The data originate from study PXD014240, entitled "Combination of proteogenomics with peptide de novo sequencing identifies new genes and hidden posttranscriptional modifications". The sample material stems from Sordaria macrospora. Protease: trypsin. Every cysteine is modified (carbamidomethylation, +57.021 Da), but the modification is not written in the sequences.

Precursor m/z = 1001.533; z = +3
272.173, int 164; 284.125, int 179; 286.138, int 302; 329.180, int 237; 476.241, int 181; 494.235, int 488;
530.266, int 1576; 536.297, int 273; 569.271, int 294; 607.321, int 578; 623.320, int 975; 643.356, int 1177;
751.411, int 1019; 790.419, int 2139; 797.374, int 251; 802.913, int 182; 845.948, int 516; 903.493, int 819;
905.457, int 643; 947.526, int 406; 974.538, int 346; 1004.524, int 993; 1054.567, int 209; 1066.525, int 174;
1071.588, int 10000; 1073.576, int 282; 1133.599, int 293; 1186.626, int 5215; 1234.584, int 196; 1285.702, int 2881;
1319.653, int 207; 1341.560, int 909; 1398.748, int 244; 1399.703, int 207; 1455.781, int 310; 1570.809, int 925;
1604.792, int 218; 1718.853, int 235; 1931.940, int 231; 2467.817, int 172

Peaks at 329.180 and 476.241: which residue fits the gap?
Taking the difference yields 147.061, in agreement with phenylalanine (F), residue mass 147.068.

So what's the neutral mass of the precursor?
Multiplying (m/z − 1.00728) by 3 gives a neutral mass of 3001.577 Da.

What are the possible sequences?
#1 KAEFFKPVWGEIDGLVDPALFIGNSPR: high

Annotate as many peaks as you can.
{"y10": 1071.588, "y11": 1186.626, "y12": 1285.702, "y7": 790.419, "y5": 530.266, "y6": 643.356, "b6": 751.411, "b5": 623.320, "y15": 1570.809, "y8": 903.493, "b8": 947.526, "y9": 974.538, "y14": 1455.781, "int(IDG)": 286.138, "int(PVWGE)": 569.271, "b9": 1133.599, "y10++": 536.297, "y13": 1398.748, "b3": 329.180, "b14": 1604.792, "y10-NH3": 1054.567, "b11": 1319.653, "b14++": 802.913, "b4": 476.241, "int(DPA)": 284.125, "y2": 272.173}

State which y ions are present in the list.
y2, y5, y6, y7, y8, y9, y10, y11, y12, y13, y14 and y15.

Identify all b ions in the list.
b3, b4, b5, b6, b8, b9, b11 and b14.

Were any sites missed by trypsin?
1 (after K1).

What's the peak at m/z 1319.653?
m/z 1319.653 is labelled b11, which refers to the first 11 residues (KAEFFKPVWGE), charge 1+.